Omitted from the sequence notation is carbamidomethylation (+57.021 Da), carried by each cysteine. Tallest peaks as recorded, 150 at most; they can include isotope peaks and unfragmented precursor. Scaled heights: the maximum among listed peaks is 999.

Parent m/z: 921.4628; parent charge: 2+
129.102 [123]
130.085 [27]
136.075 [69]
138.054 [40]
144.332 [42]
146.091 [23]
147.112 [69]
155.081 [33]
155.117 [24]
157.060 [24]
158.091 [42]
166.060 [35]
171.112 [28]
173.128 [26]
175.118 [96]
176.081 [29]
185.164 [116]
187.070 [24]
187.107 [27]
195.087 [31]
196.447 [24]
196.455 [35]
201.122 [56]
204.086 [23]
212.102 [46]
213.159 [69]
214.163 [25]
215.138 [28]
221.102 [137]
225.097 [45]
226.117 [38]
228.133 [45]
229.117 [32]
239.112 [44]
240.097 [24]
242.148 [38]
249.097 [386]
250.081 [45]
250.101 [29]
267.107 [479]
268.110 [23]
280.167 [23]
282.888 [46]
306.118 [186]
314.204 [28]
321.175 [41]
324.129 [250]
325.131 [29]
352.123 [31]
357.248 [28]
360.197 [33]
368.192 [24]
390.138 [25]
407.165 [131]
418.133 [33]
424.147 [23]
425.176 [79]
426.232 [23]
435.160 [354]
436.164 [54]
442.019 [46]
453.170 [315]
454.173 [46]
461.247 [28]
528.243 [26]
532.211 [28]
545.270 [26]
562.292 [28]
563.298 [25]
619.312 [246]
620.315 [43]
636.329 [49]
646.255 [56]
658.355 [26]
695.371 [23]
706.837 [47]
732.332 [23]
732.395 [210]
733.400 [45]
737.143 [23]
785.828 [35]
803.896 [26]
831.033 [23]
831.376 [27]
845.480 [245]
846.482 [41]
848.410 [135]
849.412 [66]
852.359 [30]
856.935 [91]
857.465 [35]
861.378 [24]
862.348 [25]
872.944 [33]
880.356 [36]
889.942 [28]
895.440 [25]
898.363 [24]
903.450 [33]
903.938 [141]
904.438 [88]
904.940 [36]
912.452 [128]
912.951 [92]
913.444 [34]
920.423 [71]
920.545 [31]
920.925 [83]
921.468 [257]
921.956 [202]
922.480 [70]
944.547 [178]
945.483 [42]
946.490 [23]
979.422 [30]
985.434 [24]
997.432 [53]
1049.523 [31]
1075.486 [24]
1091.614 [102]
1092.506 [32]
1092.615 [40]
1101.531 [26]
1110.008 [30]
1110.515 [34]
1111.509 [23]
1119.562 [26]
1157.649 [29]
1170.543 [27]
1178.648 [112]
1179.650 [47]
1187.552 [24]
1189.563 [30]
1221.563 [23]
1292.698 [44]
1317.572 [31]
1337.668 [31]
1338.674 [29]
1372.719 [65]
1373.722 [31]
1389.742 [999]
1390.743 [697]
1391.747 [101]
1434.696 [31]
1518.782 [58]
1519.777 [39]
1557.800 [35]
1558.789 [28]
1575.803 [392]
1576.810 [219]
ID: EHGEPNSFVILGTTANR
Estimated confidence: almost certain
Next best: none
Formula: C79H124N24O27
Theoretical neutral mass: 1840.9068 Da
Explained intensity: 66%
Backbone bonds with an ion: 15 of 16
Source protein: GDP-mannose pyrophosphorylase Aa (GMPPA, A0A671XDT0)
Position in protein: 155-171
Taxon: Sparus aurata
Precursor neutral mass: 1840.911 Da
Residues whose order the peaks leave open: A15-N16
Fragment annotation:
158.09,y1-NH3
171.11,int(LG)
175.12,y1
185.16,int(VI-CO)
187.07,int(GE)
195.09,int(HG)
212.10,int(PN)
213.16,int(VI)
214.16,int(VI) iso1
239.11,a2
249.10,b2-H2O
250.10,b2-H2O iso1
267.11,b2
268.11,b2 iso1
306.12,b3-H2O
324.13,b3
325.13,b3 iso1
360.20,y3
425.18,a4
435.16,b4-H2O
436.16,b4-H2O iso1
453.17,b4
454.17,b4 iso1
461.25,y4
532.21,b5-H2O
545.27,y5-NH3
562.29,y5
619.31,y6
620.32,y6 iso1
646.26,b6-H2O
658.36,int(PNSFVI)
695.37,y13^2+
732.40,y7
733.40,y7 iso1
845.48,y8
846.48,y8 iso1
856.94,y16^2+
880.36,b8-H2O
898.36,b8
912.45,parent-H2O^2+
912.95,parent-H2O^2+ iso1
913.44,parent-H2O^2+ iso2
944.55,y9
979.42,b9-H2O
997.43,b9
1091.61,y10
1092.51,b10-H2O
1092.62,y10 iso1
1178.65,y11
1179.65,y11 iso1
1292.70,y12
1372.72,y13-NH3
1373.72,y13-NH3 iso1
1389.74,y13
1390.74,y13 iso1
1391.75,y13 iso2
1518.78,y14
1519.78,y14 iso1
1557.80,y15-H2O
1575.80,y15
1576.81,y15 iso1

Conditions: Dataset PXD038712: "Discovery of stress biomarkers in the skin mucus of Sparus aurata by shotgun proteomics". Species sampled: Sparus aurata. Recorded for this sample: material: skin mucus; treatment: hypoxia. The peptides come from proteins digested with trypsin. Analysis was carried out on Q Exactive.